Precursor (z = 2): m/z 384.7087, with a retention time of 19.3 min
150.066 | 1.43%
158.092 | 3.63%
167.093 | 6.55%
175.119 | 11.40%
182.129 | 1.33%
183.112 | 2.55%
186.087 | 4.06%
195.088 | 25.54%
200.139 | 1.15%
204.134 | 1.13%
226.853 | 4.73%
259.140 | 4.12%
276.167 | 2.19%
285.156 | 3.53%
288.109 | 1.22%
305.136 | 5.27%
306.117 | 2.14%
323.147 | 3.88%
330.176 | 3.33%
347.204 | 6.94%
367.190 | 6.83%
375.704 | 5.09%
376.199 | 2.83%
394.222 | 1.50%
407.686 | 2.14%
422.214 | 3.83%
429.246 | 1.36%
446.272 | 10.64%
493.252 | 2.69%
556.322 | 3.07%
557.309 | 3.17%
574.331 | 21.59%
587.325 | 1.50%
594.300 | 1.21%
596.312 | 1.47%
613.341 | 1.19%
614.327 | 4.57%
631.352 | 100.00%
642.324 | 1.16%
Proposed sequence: HGQVATR, almost certain
PTMs: none | Theoretical neutral mass: 767.4038 Da | Bonds covered: 6 of 6 | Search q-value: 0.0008 | Specificity: one end was not made by the enzyme
Peak annotations:
- 631.352: y6
- 195.088: b2
- 574.331: y5
- 175.119: y1
- 446.272: y4
- 347.204: y3
- 167.093: a2
- 305.136: b3-H2O
- 375.704: precursor-H2O 2+
- 614.327: y6-NH3
- 259.140: y2-NH3
- 186.087: internal GQ
- 323.147: b3
- 422.214: b4
- 158.092: y1-NH3
- 285.156: internal GQV
- 330.176: y3-NH3
- 557.309: y5-NH3
- 556.322: y5-H2O
- 376.199: precursor-NH3 2+
- 493.252: b5
- 276.167: y2
- 306.117: b3-NH3
- 394.222: a4
- 429.246: y4-NH3
- 594.300: b6
- 613.341: y6-H2O

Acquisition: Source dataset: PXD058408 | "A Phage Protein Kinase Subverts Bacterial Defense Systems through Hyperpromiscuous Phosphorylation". Source species: Escherichia coli. Conditions of this sample: material: cells. Proteins were subjected to digestion with trypsin. The method of fragmentation was HCD.